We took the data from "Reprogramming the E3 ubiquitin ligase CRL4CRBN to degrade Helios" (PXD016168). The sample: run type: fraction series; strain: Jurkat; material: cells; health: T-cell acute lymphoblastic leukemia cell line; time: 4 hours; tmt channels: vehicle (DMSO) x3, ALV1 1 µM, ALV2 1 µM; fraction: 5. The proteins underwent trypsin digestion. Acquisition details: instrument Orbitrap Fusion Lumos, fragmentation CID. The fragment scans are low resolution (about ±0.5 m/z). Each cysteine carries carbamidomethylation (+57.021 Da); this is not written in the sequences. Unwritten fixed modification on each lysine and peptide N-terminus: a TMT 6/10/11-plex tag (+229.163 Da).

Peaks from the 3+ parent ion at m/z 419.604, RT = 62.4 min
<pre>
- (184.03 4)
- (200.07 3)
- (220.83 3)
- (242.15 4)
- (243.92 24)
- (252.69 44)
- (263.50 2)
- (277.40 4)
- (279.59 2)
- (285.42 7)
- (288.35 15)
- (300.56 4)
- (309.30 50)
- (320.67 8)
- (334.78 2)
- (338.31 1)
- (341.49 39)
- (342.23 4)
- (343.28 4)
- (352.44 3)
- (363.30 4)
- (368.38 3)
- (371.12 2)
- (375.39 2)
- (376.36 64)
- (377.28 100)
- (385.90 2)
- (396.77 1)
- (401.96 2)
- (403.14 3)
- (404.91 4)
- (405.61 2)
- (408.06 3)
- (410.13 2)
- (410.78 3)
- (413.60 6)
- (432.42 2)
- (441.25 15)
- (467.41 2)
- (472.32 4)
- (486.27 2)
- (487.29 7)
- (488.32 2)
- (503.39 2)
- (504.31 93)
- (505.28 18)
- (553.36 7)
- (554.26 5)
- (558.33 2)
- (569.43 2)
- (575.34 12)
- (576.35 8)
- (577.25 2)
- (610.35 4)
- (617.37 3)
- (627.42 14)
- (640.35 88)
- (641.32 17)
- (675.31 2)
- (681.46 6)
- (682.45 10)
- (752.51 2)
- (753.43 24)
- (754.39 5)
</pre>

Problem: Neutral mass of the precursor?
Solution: Using (m/z − 1.00728) × 3, the mass is 1255.790 Da.

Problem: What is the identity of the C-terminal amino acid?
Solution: Lysine, i.e. K.

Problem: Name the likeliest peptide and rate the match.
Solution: LEPAIQK
Certainty: near certain

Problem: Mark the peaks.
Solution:
  252.69 y2^2+
  309.30 y3^2+
  376.36 y1
  377.28 b5^2+
  441.25 b6^2+
  472.32 b2
  487.29 y2-NH3
  488.32 y2-NH3 isotope
  504.31 y2
  505.28 y2 isotope
  617.37 y3
  640.35 b4
  641.32 b4 isotope
  753.43 b5
  754.39 b5 isotope